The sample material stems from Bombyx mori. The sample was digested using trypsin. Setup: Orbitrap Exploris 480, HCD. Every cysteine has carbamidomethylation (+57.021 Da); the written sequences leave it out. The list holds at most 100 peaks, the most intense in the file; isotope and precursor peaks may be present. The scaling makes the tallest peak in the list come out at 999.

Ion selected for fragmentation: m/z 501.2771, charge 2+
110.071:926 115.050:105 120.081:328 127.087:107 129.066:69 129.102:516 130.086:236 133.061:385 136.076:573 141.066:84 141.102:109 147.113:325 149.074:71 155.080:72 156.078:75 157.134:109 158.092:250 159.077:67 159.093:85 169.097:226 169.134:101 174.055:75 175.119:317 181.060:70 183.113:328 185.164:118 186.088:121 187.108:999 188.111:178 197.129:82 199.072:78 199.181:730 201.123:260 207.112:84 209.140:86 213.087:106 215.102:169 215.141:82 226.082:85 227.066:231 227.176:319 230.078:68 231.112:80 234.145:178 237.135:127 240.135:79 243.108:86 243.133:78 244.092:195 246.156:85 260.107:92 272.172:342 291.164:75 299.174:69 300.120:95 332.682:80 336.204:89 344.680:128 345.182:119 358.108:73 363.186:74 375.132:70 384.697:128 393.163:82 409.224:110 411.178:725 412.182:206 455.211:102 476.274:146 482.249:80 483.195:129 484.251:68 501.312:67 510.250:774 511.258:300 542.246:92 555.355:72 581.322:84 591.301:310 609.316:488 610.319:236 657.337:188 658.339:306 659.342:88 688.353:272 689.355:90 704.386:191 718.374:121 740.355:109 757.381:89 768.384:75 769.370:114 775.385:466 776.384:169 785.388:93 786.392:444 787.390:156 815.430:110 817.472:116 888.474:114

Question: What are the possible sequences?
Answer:
1. LLSPDLESK (prob. 90%)

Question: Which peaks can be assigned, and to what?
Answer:
129.102	y1-H2O
130.086	y1-NH3
147.113	y1
199.181	a2
227.176	b2
234.145	y2
344.680	y6++
363.186	y3
476.274	y4
591.301	y5
688.353	y6
689.355	y6 M+1
757.381	y7-H2O
775.385	y7
776.384	y7 M+1
888.474	y8

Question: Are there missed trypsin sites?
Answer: No, none.